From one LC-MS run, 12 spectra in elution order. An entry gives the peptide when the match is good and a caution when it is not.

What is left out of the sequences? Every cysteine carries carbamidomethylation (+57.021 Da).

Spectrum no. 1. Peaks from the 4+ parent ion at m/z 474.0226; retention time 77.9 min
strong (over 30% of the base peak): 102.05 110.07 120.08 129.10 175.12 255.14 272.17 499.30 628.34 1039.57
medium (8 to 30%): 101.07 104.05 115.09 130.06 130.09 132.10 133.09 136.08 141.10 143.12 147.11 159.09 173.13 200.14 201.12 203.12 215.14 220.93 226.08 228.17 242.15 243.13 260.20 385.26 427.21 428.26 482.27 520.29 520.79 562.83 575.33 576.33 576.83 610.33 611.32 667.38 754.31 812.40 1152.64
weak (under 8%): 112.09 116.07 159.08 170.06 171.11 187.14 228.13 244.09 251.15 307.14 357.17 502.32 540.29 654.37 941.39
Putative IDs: {"VKAFAHITGGGLLENIPR": "98%"}
Precursor error: -1.0 ppm
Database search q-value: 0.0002
Source protein: Trifunctional purine biosynthetic protein adenosine-3 (Gart, Q64737)
Organism: Mus musculus
Stretches of unproven order: V1-K2, A3-H6, I7-G11
Labelled peaks:
y(2)	272.17
y(4)	499.30
immonium F	120.08
y(5)	628.34
y(1)	175.12
y(2)-NH3	255.14
immonium H	110.07
immonium E	102.05
b(11)	1039.57
b(11)^2+i	520.79
b(3)-H2O^2	141.10
b(11)^2	520.29
y(3)	385.26
b(12)^2	576.83
internal-LE	243.13
internal-IT	215.14
internal-KA	200.14
y(5)-NH3	611.32
y(5)-H2O	610.33
y(4)-NH3	482.27
internal-GL-CO	143.12
internal-AFAH	427.21
internal-EN-H2O	226.08
b(2)	228.17
internal-IT-CO	187.14
immonium R-NH3	112.09
internal-NI	228.13
internal-TG	159.08
internal-GL	171.11
internal-EN	244.09
internal-HI	251.15
internal-LEN	357.17
b(6)	654.37

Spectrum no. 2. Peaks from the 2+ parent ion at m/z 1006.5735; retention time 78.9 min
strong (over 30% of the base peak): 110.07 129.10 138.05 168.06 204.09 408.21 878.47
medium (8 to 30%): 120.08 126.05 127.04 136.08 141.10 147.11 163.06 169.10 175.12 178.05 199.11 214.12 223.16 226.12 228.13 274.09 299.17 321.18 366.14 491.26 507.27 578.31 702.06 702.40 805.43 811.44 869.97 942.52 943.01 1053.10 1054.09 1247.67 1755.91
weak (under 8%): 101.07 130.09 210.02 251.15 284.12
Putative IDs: {"KKPAGPSVSELIVQAVSSSK": "90%"}
Precursor error: +0.5 ppm
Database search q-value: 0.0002
Source protein: Histone H1.1 (H1-1, P43275)
Organism: Mus musculus
Stretches of unproven order: P3-V8, S9-E10, V13-Q14
Labelled peaks:
y(1)-H2O	129.10
y(18)^2	878.47
y(4)	408.21
y(6)	578.31
y(1)	147.11
y(8)	805.43
y(12)	1247.67
internal-PAG	226.12
y(5)	507.27
y(19)^2	942.52
y(3)	321.18
b(10)^2	491.26
internal-VQA	299.17
y(18)-NH3^2	869.97
immonium Q	101.07
y(1)-NH3	130.09

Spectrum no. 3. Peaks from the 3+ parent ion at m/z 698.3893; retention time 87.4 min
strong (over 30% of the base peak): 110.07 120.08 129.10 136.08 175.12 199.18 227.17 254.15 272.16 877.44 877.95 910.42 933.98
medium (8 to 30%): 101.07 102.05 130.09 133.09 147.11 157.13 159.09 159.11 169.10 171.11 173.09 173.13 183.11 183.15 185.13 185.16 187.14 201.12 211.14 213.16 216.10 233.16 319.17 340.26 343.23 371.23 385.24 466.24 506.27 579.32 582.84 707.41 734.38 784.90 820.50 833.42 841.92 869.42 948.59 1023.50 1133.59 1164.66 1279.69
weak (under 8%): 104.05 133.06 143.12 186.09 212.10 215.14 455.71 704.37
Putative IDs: {"ILIANTGMDTDKIKIFGSR": "90%"}
Precursor error: +5.3 ppm
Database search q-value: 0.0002
Source protein: T-complex protein 1 subunit beta (Cct2, P80314)
Organism: Mus musculus
Stretches of unproven order: G7-M8, T10-D11, G17-S18
Labelled peaks:
a(2)	199.18
b(2)	227.17
immonium F	120.08
y(16)^2+i	877.95
y(16)^2	877.44
y(1)	175.12
y(17)^2	933.98
y(13)^2	734.38
y(6)	707.41
y(15)^2	841.92
y(5)	579.32
y(4)	466.24
internal-IA-CO	157.13
y(10)	1164.66
y(14)^2	784.90
y(7)	820.50
y(11)	1279.69
b(3)	340.26
internal-IA	185.13
internal-NT	216.10
y(3)	319.17
y(8)	948.59
y(10)^2	582.84
internal-AN	186.09
immonium M	104.05
Another precursor seems to contribute: VTAVIPCFPYAR [z=2] - b(2) 201.12, b(3) 272.16, b(4) 371.23, y(4) 506.27, y(7) 910.42, y(8) 1023.50

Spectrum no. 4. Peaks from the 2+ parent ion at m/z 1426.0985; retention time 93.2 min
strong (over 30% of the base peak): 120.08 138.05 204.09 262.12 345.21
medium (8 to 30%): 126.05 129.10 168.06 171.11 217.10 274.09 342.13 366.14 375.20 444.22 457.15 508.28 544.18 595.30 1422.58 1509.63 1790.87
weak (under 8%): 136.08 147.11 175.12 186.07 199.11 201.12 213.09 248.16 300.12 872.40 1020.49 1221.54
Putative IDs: {"FNISPDEDSSSYSSNSDFNYSYPTK": "90%"}
Precursor error: +1.5 ppm
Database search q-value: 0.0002
Source protein: Sodium-coupled neutral amino acid symporter 2 (Slc38a2, Q8CFE6)
Organism: Mus musculus
Stretches of unproven order: F1-N2, S4-Y12, S13-N15, S16-F18, N19-Y20
Labelled peaks:
y(3)	345.21
b(2)	262.12
immonium F	120.08
b(3)	375.20
internal-PDED	457.15
y(4)	508.28
y(5)	595.30
internal-PDEDS	544.18
y(13)	1509.63
internal-PDE	342.13
b(4)-H2O	444.22
internal-PT-CO	171.11
y(1)-H2O	129.10
internal-SPD	300.12
internal-PT	199.11
y(10)	1221.54
y(7)	872.40
immonium Y	136.08
y(1)	147.11
y(2)	248.16
internal-IS	201.12
internal-PD	213.09

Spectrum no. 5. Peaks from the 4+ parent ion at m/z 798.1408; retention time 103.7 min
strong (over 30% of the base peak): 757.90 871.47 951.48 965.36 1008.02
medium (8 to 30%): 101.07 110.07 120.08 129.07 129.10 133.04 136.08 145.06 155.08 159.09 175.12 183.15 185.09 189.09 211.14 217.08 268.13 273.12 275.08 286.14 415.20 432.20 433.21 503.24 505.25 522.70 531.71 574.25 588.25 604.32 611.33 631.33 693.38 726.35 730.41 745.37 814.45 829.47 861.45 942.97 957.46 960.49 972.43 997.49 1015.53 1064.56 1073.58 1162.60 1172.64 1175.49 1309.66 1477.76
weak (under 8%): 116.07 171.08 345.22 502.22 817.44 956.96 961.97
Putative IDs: {"TDSCKGDSGGPLICNIEGRPTLSGIVSWGR": "90%"}
Precursor error: -0.1 ppm
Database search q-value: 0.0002
Source protein: Urokinase-type plasminogen activator (Plau, P06869)
Organism: Mus musculus
Stretches of unproven order: T1-D2, S3-G10, G18-R19, P20-L22, S23-I25, S27-G29
Labelled peaks:
y(17)^2	951.48
y(14)^2	757.90
y(16)^2	871.47
y(18)^2	1008.02
b(10)	965.36
y(13)^2	693.38
y(1)	175.12
b(12)	1175.49
y(4)	505.25
y(15)^2	814.45
y(17)-NH3^2	942.97
internal-PL-CO	183.15
immonium W	159.09
immonium C(cam)	133.04
y(5)	604.32
b(2)	217.08
b(11)^2	531.71
internal-GP	155.08
y(11)	1172.64
internal-CN	275.08
internal-SG	145.06
b(12)^2	588.25
internal-PL	211.14
y(8)	861.45
b(11)-H2O^2	522.70
a(2)	189.09
y(19)^2	1064.56

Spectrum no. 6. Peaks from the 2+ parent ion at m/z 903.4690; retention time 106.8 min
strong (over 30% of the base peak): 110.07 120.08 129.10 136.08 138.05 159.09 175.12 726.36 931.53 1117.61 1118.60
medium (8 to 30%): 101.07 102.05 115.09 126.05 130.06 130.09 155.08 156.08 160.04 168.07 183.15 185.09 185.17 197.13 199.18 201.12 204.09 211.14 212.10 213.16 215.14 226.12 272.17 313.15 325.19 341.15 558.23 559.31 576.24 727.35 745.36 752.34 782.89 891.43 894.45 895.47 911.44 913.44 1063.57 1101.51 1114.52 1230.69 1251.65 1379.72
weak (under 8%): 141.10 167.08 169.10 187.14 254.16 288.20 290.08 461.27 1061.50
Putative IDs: {"EANNFLWPFKLSSPR": "90%"}
Precursor error: -1.4 ppm
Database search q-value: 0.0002
Source protein: Large ribosomal subunit protein uL30 (Rpl7, P14148)
Organism: Mus musculus
Stretches of unproven order: E1-F5, P8-K10, L11-S13
Labelled peaks:
y(8)	931.53
immonium F	120.08
immonium W	159.09
y(9)	1117.61
y(1)	175.12
y(10)	1230.69
b(9)-H2O	1101.51
a(1)	102.05
y(2)	272.17
b(5)	576.24
b(5)-H2O	558.23
y(5)	559.31
y(2)-H2O	254.16

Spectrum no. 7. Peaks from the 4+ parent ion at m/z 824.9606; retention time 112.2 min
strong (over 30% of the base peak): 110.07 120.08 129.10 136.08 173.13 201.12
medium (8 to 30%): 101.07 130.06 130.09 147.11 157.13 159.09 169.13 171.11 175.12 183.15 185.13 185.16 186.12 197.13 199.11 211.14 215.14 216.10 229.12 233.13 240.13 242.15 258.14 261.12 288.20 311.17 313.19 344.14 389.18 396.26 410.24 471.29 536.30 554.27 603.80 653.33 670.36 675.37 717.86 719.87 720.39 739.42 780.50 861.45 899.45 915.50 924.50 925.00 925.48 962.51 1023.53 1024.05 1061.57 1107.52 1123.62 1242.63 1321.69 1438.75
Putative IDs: {"DLDPIGKATLVKPTPVNVPVSQKFTDLFEK": "90%"}
Precursor error: +2.0 ppm
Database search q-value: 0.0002
Source protein: Programmed cell death 6-interacting protein (Pdcd6ip, Q9WU78)
Organism: Mus musculus
Stretches of unproven order: D1-L2, P4-I5, G6-V11, P13-T14, P15-V18, P19-V20, S21-K23, F24-D26, L27-E29
Labelled peaks:
y(1)-H2O	129.10
a(2)	201.12
immonium F	120.08
b(2)	229.12
y(12)	1438.75
y(2)-NH3^2	130.06
y(16)^2+i	925.00
internal-PVN	311.17
immonium Q	101.07
y(1)	147.11
y(16)^2	924.50
y(7)	899.45
b(3)	344.14
y(18)^2	1023.53
b(11)	1123.62
internal-VNV	313.19
y(1)-NH3	130.09
y(4)	536.30
y(12)^2	719.87
y(16)-H2O^2	915.50
internal-PVNV	410.24
internal-PIGK	396.26
b(5)	554.27
y(2)-H2O	258.14
y(10)	1242.63
Another precursor seems to contribute: TVEPYVTWGFPNLK [z=2] - y(4) 471.29, y(6) 675.37, y(8) 962.51, y(9) 1061.57, y(11) 1321.69

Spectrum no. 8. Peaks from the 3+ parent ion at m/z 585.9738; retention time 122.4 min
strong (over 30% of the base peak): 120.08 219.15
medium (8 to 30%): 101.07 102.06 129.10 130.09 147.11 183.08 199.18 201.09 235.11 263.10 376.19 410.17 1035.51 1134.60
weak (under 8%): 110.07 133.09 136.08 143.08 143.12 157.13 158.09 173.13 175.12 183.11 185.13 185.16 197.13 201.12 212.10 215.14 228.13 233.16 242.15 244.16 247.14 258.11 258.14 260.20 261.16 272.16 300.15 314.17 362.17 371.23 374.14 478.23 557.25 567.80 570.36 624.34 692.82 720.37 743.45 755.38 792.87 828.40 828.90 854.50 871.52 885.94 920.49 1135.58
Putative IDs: {"VFDFLVDSINKAMEK": "99%"}
Precursor error: +4.7 ppm
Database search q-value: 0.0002
Source protein: Unconventional myosin-Ie (Myo1e, E9Q634)
Organism: Mus musculus
Stretches of unproven order: V1-F2, S8-I9, N10-K11, A12-E14
Labelled peaks:
immonium F	120.08
a(2)	219.15
internal-FD	263.10
internal-FD-CO	235.11
y(1)-H2O	129.10
y(1)	147.11
y(9)	1035.51
internal-FDF	410.17
internal-DFL	376.19
immonium E	102.06
y(1)-NH3	130.09
internal-FL	261.16
internal-SI	201.12
internal-FL-CO	233.16
y(8)	920.49
y(4)	478.23
y(10)^2	567.80
b(3)	362.17
internal-IN	228.13
y(2)-H2O	258.14
internal-SI-CO	173.13
y(13)^2	755.38
y(6)	720.37
y(11)^2	624.34
internal-SI-H2O	183.11
b(2)	247.14

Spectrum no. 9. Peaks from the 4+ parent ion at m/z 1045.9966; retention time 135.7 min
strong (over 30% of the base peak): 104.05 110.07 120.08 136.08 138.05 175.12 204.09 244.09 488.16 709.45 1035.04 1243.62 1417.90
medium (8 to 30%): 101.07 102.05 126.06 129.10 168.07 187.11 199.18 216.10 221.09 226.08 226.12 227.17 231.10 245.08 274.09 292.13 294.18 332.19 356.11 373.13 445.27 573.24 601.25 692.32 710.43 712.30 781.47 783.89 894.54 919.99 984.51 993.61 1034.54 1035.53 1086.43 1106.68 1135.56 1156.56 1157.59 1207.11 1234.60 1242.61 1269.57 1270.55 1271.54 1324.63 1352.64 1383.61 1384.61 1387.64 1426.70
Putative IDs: {"NEEDIGAGDQGLMFGYATDETEECMPLTIVLAHKLNAK": "90%"}
Precursor error: +3.2 ppm
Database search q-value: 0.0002
Source protein: S-adenosylmethionine synthase isoform type-2 (Mat2a, Q3THS6)
Organism: Mus musculus
Stretches of unproven order: N1-E2, G6-G11, L12-F14, G15-Y16, D19-E20, T21-M25, P26-T28, H33-K34, N36-K38
Labelled peaks:
immonium Y	136.08
b(2)	244.09
immonium F	120.08
y(13)	1417.90
b(4)	488.16
y(13)^2	709.45
immonium M	104.05
immonium H	110.07
y(9)	993.61
y(24)^2	1352.64
y(1)-H2O	129.10
y(8)	894.54
y(4)	445.27
y(20)^2	1156.56
b(2)-H2O	226.08
y(6)	710.43
internal-ED	245.08
y(21)^2	1207.11
b(5)	601.25
y(7)	781.47
y(22)^2	1242.61
internal-ET	231.10
a(2)	216.10
y(3)	332.19
internal-GY	221.09
b(3)	373.13
internal-GYA	292.13
y(18)^2	1034.54
y(10)	1106.68
immonium Q	101.07
a(5)	573.24
b(11)	1086.43
b(3)-NH3	356.11
immonium E	102.05

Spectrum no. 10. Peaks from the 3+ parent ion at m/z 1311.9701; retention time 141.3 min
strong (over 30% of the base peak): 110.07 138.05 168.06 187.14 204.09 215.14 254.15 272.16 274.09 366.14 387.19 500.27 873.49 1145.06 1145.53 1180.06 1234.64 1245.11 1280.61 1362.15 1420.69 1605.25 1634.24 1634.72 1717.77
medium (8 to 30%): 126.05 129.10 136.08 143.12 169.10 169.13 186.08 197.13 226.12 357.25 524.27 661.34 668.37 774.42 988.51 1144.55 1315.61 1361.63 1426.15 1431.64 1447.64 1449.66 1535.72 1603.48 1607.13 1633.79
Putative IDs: {"ITGLDPAGPNFEYAEAPSRLSPDDADFVDVLHTFTR": "90%"}
Precursor error: +0.7 ppm
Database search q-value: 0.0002
Source protein: Lipoprotein lipase (Lpl, P11152)
Organism: Mus musculus
Stretches of unproven order: I1-T2, L4-D5, P6-A7, P9-F11, Y13-E15, P17-D23, A25-D26, F27-V28, T33-R36
Labelled peaks:
internal-TGLD	387.19
b(3)-H2O	254.15
y(7)	873.49
b(5)	500.27
b(2)	215.14
y(31)^2	1717.77
y(12)	1420.69
y(10)	1234.64
a(2)	187.14
b(3)	272.16
immonium H	110.07
y(21)^2	1180.06
y(28)^2	1605.25
y(29)^2	1633.79
y(8)	988.51
y(6)	774.42
b(2)-H2O	197.13
internal-PAG	226.12
y(25)^2	1426.15
y(20)^2	1144.55
y(24)^2	1361.63
y(13)	1535.72
immonium Y	136.08
b(7)	668.37
y(5)	661.34
y(4)	524.27

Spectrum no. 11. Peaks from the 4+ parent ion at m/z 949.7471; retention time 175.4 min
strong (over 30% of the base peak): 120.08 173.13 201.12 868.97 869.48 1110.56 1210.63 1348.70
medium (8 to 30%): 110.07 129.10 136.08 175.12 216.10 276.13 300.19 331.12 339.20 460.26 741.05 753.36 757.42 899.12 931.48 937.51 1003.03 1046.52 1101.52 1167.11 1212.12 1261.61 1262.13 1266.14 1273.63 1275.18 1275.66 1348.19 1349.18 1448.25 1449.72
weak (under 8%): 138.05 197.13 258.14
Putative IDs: {"SITNDSAVLSLFQSINTMHPQLLELLNQLDERR": "90%"}
Precursor error: -0.8 ppm
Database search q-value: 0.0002
Source protein: Hepatocyte growth factor-regulated tyrosine kinase substrate (Hgs, Q99LI8)
Organism: Mus musculus
Stretches of unproven order: S1-I2, T3-L9, S10-L11, F12-Q13, N16-T17, P20-D30, E31-R32
Labelled peaks:
a(2)	173.13
y(20)^2	1210.63
y(18)^2	1110.56
y(14)^2+i	869.48
immonium F	120.08
b(2)	201.12
y(14)^2	868.97
y(1)	175.12
y(21)-NH3^2	1266.14
y(15)^2	937.51
y(22)^2	1348.19
y(3)	460.26
internal-TND	331.12
y(24)^2	1448.25
y(19)^2	1167.11
internal-TN	216.10
y(22)^3	899.12
immonium H	110.07
internal-VLS	300.19
y(16)^2	1003.03
internal-FQ	276.13
internal-SAV	258.14

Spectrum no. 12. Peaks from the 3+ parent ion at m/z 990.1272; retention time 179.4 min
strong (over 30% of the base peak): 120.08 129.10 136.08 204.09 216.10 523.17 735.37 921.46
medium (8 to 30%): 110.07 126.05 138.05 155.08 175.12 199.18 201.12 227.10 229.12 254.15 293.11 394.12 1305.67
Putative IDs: {"DDYEVSCPELDQLVEAALSVPGVYGSR": "60%"}
Labelled peaks:
y(7)	735.37
immonium Y	136.08
b(4)	523.17
internal-LS	201.12
y(13)	1305.67
y(1)	175.12
b(3)	394.12
internal-YE	293.11
internal-PG	155.08
internal-VPG	254.15
internal-EV	229.12

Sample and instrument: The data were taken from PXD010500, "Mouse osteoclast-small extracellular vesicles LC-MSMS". The sample is from Mus musculus. Proteomic profiling of small extracellular vesicles secreted by maturing osteoclasts differentiated from the mouse RAW264.7 cell line with RANKL and M-CSF. A single run of the vesicle fraction was analyzed to catalogue vesicle proteins. The sample: strain: RAW264.7; material: small extracellular vesicles from maturing osteoclasts; treatment: RANKL 100 ng/mL and M-CSF 10 ng/mL; medium: alpha-MEM with 10% FBS; extract: 100,000 g pellet, tryptic digest. The digest was prepared with trypsin. Data were collected on Q Exactive.